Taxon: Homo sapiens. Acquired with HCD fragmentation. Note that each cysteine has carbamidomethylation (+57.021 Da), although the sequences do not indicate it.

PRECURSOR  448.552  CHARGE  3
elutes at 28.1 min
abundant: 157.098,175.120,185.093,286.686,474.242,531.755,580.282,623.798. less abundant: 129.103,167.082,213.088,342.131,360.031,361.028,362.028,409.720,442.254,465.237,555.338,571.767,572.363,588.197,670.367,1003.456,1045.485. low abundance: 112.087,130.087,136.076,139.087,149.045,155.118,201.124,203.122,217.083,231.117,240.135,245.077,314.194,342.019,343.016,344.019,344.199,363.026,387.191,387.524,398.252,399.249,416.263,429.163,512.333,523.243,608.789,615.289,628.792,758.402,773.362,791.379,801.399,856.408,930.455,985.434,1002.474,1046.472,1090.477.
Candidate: PSPDEMDIQRR
Assignment confidence: 99%
Also possible: -
Modified residues: none
Elemental formula: C54H90N18O20S
Calculated mass: 1342.6299 Da
Protein: Ena/VASP-like protein (EVL, Q9UI08)
Position in protein: 129-139
Peak annotations: immonium R-NH3 112.087, a2 157.098, b2-H2O 167.082, y1 175.120, b2 185.093, int. PD 213.088, int. DE-CO 217.083, int. DE 245.077, y4^2 286.686, y2-NH3 314.194, int. PDE 342.131, y5^2 344.199, y9^3 387.191, y9^3 13C 387.524, int. IQR 398.252, y6^2 409.720, int. SPDE 429.163, y3-NH3 442.254, y7-H2O^2 465.237, y7^2 474.242, y8-NH3^2 523.243, y8^2 531.755, y4-NH3 555.338, y9-NH3^2 571.767, y4 572.363, y9^2 580.282, int. PDEMD 588.197, y10-NH3^2 615.289, y10^2 623.798, y5-NH3 670.367, y6-NH3 801.399, y7-NH3 930.455, y8-NH3 1045.485